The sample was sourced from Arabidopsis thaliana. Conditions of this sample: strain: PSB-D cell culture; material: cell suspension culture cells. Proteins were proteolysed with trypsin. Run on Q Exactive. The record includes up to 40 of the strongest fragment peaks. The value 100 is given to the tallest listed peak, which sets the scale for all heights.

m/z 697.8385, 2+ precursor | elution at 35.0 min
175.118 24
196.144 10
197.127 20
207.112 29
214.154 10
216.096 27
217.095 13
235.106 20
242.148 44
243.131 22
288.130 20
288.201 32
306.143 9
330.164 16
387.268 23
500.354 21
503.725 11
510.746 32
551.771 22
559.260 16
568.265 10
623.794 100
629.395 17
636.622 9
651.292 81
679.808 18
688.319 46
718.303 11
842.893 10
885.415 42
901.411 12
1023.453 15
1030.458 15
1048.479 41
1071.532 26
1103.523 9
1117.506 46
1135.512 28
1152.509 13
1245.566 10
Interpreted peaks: b10-H2O at 1117.51, y2-H2O at 242.15, b8 at 885.42, b9 at 1048.48, a2 at 207.11, b10 at 1135.51, y2-NH3 at 243.13, b2 at 235.11, b3-H2O at 288.13, b10-H2O^2 at 559.26, y3-NH3 at 330.16, b2-H2O at 217.10, b10^2 at 568.27, b11-H2O at 1245.57, b3 at 306.14
Top hit: FSALNHTNYSQL
ID confidence: 90%
Also possible: -
Modified residues: none
Precursor error: -0.1 ppm
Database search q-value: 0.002
Precursor neutral mass: 1393.662 Da